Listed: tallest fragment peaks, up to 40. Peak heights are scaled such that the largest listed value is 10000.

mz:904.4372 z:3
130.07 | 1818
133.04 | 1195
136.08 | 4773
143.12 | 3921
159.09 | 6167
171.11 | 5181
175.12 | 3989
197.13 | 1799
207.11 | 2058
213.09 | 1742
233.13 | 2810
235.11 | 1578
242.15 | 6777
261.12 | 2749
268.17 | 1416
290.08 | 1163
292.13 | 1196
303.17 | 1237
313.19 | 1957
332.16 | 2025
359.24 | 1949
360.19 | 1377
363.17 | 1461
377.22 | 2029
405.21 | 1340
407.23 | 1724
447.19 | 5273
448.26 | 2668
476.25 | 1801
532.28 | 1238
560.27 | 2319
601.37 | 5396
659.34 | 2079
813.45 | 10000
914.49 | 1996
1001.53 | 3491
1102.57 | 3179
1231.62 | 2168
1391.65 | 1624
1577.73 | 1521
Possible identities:
1. GLAYAPYADLVWC(cam)ETSTPDLELAR, probability 99%
Mods: carbamidomethylation on C13
Molecular formula: C122H183N29O39S
Mass error: -1.9 ppm
Cleavages seen: 14 of 23
Source protein: Isocitrate lyase (aceA, P0A9G6)
Residues: 276-299
Organism: Escherichia coli
Observed mass: 2710.290 Da
Order not fixed by the main ion series: G1-L2, P6-V11, P18-D19, L20-E21, L22-A23
Labelled peaks:
m/z 813.45: y7
m/z 242.15: b3
m/z 159.09: immonium W
m/z 601.37: y5
m/z 447.19: int PYAD
m/z 171.11: b2
m/z 136.08: immonium Y
m/z 175.12: y1
m/z 143.12: a2
m/z 1001.53: y9
m/z 1102.57: y10
m/z 233.13: int PY-CO
m/z 261.12: int PY
m/z 448.26: a5
m/z 560.27: int PYADL
m/z 1231.62: y11
m/z 659.34: int PYADLV
m/z 207.11: int AY-CO
m/z 377.22: a4
m/z 332.16: int YAP
m/z 914.49: y8
m/z 359.24: y3
m/z 476.25: b5
m/z 213.09: int PD
m/z 407.23: y7(2+)
m/z 1391.65: y12
m/z 235.11: int AY
m/z 1577.73: y13
m/z 405.21: b4
m/z 133.04: immonium C(cam)
m/z 290.08: int C(cam)E

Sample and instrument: Sample: Escherichia coli. The sample: strain: K-12 BW25113; material: cell lysate (soluble high molecular weight proteome); treatment: crosslinked with disuccinimidyl suberate; extract: SEC fractions pooled, SCX and hSAX fractionation; fraction: SCX 18, hSAX 10. Protease: trypsin. Instrument = Q Exactive.